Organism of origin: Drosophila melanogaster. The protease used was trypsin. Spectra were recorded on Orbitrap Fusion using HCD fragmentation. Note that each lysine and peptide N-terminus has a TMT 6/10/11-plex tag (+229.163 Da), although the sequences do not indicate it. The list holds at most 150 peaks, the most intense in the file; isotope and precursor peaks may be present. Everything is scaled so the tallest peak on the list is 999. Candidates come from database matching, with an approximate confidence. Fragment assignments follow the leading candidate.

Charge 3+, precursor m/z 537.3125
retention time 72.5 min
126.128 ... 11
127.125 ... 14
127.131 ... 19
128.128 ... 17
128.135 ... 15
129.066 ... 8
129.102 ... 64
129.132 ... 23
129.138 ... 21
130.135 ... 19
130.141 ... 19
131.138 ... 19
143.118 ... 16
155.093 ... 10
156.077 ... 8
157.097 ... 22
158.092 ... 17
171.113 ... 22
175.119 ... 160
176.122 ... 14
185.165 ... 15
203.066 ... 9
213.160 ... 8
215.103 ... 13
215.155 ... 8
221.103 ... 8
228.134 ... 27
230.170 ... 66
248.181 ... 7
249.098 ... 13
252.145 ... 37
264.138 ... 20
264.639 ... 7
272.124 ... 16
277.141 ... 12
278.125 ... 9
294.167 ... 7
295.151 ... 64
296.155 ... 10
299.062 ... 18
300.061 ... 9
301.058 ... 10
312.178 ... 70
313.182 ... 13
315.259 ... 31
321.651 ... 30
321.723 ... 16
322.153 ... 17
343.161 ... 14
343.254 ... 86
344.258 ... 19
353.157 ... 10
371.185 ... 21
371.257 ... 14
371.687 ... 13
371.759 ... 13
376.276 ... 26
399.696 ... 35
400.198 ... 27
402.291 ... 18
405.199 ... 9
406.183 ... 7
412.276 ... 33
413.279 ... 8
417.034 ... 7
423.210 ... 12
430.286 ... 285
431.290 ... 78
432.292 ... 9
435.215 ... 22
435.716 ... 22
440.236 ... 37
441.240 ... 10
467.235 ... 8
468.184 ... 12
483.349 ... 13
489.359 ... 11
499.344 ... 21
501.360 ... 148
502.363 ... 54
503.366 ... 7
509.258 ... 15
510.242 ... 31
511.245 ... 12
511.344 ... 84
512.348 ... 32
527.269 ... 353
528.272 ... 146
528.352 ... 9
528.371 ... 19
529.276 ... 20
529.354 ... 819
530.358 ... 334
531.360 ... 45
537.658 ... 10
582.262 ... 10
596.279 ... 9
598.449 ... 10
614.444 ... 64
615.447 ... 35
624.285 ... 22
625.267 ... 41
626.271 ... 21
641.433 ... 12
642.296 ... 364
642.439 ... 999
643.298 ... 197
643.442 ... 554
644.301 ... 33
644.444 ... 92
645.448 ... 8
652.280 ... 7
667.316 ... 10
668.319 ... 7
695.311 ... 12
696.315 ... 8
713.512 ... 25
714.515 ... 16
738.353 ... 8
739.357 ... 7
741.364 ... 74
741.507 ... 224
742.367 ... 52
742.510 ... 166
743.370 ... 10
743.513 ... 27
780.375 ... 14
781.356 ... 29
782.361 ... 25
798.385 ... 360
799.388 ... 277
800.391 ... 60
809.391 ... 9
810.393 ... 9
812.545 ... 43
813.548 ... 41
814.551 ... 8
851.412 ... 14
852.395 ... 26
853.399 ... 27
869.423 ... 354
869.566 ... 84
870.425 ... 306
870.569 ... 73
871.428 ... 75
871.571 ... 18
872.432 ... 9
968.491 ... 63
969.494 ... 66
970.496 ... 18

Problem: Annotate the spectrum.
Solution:
175.119,y1 +R
312.178,y2 +H
440.236,y3 +Q
527.269,y4 +S
264.138,y4++
642.296,y5 +D
321.651,y5++
741.364,y6 +V
371.185,y6++
798.385,y7 +G
399.696,y7++
869.423,y8 +A
435.215,y8++
968.491,y9 +V
343.254,b1 +L
430.286,b2 +S
529.354,b3 +V
642.439,b4 +L
741.507,b5 +V
812.545,b6 +A
869.566,b7 +G
158.092,y1-NH3
294.167,y2-H2O
295.151,y2-NH3
423.210,y3-NH3
509.258,y4-H2O
510.242,y4-NH3
624.285,y5-H2O
625.267,y5-NH3
780.375,y7-H2O
781.356,y7-NH3
851.412,y8-H2O
852.395,y8-NH3
412.276,b2-H2O
511.344,b3-H2O
315.259,a1
402.291,a2
501.360,a3
614.444,a4
713.512,a5
129.066,AG internal
129.102,GV-CO internal
143.118,VA-CO internal
157.097,GV internal
171.113,VA internal
185.165,VL-CO internal
203.066,DS internal
213.160,VL internal
215.103,VD internal
228.134,VAG internal
272.124,GVD internal
343.161,AGVD internal
353.157,SQH internal
468.184,DSQH internal
230.170,whole tag
126.128,reporter ion
127.125,reporter ion
127.131,reporter ion
128.128,reporter ion
128.135,reporter ion
129.132,reporter ion
129.138,reporter ion
130.135,reporter ion
130.141,reporter ion
131.138,reporter ion
176.122,y1 M+1
264.639,y4++ M+1
296.155,y2-NH3 M+1
313.182,y2 M+1
322.153,y5++ M+1
344.258,b1 M+1
371.687,y6++ M+1
400.198,y7++ M+1
413.279,b2-H2O M+1
431.290,b2 M+1
432.292,b2 M+2
435.716,y8++ M+1
441.240,y3 M+1
502.363,a3 M+1
503.366,a3 M+2
511.245,y4-NH3 M+1
512.348,b3-H2O M+1
528.272,y4 M+1
529.276,y4 M+2
530.358,b3 M+1
531.360,b3 M+2
615.447,a4 M+1
626.271,y5-NH3 M+1
643.298,y5 M+1
643.442,b4 M+1
644.301,y5 M+2
644.444,b4 M+2
645.448,b4 M+3
714.515,a5 M+1
742.367,y6 M+1
742.510,b5 M+1
743.370,y6 M+2
743.513,b5 M+2
782.361,y7-NH3 M+1
799.388,y7 M+1
800.391,y7 M+2
813.548,b6 M+1
814.551,b6 M+2
853.399,y8-NH3 M+1
870.425,y8 M+1
870.569,b7 M+1
871.428,y8 M+2
871.571,b7 M+2
872.432,y8 M+3
969.494,y9 M+1
970.496,y9 M+2

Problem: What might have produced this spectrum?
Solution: LSVLVAGVDSQHR - very strong, 99%